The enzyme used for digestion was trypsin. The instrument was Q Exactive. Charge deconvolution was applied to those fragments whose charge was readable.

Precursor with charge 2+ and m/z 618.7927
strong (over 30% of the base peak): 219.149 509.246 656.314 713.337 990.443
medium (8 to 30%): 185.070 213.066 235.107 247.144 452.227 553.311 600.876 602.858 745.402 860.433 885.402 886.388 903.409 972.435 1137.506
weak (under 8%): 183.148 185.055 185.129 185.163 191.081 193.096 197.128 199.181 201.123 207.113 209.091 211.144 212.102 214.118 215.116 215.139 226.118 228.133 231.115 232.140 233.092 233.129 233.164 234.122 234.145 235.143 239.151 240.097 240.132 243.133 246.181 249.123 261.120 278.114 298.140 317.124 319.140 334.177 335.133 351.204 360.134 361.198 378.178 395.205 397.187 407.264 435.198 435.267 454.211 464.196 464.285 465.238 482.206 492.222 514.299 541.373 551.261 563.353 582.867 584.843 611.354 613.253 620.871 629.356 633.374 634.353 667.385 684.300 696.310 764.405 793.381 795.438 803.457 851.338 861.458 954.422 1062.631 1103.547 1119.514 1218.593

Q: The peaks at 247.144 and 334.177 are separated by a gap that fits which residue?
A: It works out to 87.033, which fits serine (S) (residue mass 87.032).

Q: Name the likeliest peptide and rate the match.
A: VFSW[+3.9949]GFGGYGR
Chance of being right: 0.90

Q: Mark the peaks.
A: 207.113 = internal-FS-CO, 215.116 = y2-NH3, 219.149 = a2, 232.140 = y2, 235.107 = internal-FS, 247.144 = b2, 278.114 = internal-SW[+3.9949], 317.124 = internal-SW[+3.9949]G-H2O, 319.140 = internal-GFGG, 334.177 = b3, 335.133 = internal-SW[+3.9949]G, 378.178 = y3-NH3, 395.205 = y3, 435.198 = y4-NH3, 452.227 = y4, 482.206 = internal-FSW[+3.9949]G, 492.222 = y5-NH3, 509.246 = y5, 656.314 = y6, 696.310 = y7-NH3, 713.337 = y7, 886.388 = y8-NH3, 903.409 = y8, 972.435 = y9-H2O, 990.443 = y9, 1137.506 = y10